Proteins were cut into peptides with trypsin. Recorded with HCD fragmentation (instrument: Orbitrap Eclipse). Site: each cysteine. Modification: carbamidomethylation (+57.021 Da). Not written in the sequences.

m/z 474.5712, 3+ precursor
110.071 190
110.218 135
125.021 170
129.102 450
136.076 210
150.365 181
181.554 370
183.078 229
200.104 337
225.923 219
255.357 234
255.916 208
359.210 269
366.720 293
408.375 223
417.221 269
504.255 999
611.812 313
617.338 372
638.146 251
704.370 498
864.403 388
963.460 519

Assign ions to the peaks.
417.221 -> y3 +NQR | 504.255 -> y4 +S | 617.338 -> y5 +L | 704.370 -> y6 +S | 864.403 -> y7 +C | 963.460 -> y8 +V | 611.812 -> y10^2 +MK | 200.104 -> b2 +AQ | 183.078 -> b2-NH3 | 359.210 -> MKV internal

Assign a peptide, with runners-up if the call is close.
AQMKVCSLSNQR, confident, 99%

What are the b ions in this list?
b2.